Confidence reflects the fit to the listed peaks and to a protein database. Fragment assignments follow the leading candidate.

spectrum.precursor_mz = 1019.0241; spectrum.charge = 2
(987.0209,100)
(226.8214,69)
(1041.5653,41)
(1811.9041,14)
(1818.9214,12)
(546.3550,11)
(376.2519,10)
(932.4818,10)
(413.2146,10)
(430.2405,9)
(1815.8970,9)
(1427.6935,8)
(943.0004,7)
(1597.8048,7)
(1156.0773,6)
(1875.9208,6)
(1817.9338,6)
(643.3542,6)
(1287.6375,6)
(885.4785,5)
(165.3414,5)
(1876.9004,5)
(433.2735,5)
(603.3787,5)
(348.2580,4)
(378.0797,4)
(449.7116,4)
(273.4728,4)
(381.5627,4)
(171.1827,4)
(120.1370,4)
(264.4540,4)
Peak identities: 430.24: y4; 643.35: y6; 885.48: y8; 1041.57: y10; 1287.64: y12; 376.25: b1; 433.27: b2; 546.36: b3; 603.38: b4; 413.21: y4-NH3; 1427.69: y14-CH4SO; 1597.80: y16-CH4SO; 932.48: b7-CH4SO; 348.26: a1; 987.02: precursor-CH4SO²⁺
Interpretation: [+304.2071]-AGLGM[+15.9949]MDGVLENVPSAR
Confidence: 90%
Not ruled out: [+304.2071]-AGLGMM[+15.9949]DGVLENVPSAR [5%]
The doubt is over which residue is modified.
Mods: a TMTpro tag on the N-terminus and oxidation on M5; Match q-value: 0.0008; Order not fixed by the main ion series: M6-D7, G8-V9, L10-E11, N12-V13, P14-R17

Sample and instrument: Proteolytic enzyme: trypsin. MS/MS acquired on Orbitrap Fusion Lumos.